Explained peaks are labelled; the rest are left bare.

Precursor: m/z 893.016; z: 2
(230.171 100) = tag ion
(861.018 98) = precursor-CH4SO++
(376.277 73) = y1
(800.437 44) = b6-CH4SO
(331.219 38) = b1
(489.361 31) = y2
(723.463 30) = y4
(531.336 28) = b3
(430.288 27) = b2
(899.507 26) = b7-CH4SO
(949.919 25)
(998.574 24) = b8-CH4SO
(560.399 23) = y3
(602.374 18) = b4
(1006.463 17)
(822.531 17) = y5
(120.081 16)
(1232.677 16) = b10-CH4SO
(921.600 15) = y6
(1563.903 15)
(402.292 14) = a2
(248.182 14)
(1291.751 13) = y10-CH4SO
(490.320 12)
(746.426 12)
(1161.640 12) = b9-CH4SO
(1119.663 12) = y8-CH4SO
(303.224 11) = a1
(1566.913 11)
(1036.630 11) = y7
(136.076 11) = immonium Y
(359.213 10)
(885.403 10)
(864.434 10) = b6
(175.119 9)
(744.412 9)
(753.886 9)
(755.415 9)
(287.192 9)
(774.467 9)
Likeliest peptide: [TMT6plex]-TVTAM[Oxidation]DVVYALK[TMT6plex]
Estimated confidence: very high, 99%
PTMs: a TMT 6/10/11-plex tag on the N-terminus, oxidation on M5 and a TMT 6/10/11-plex tag on K12; Share of listed intensity explained: 78%; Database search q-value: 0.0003

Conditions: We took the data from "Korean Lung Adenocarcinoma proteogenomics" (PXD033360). The sample originates from Homo sapiens. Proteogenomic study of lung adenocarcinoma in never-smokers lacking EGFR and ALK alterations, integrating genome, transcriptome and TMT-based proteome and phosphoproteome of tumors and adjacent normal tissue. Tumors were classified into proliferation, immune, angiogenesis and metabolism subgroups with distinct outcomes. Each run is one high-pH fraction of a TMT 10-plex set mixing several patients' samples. Conditions of this sample: material: lung tissue; clinical group: never-smoker lung adenocarcinoma without EGFR or ALK alteration; extract: tryptic peptides, high-pH reversed-phase fraction, global proteome; fraction: 19. The peptides come from proteins digested with trypsin. Data were collected with HCD fragmentation on Q Exactive.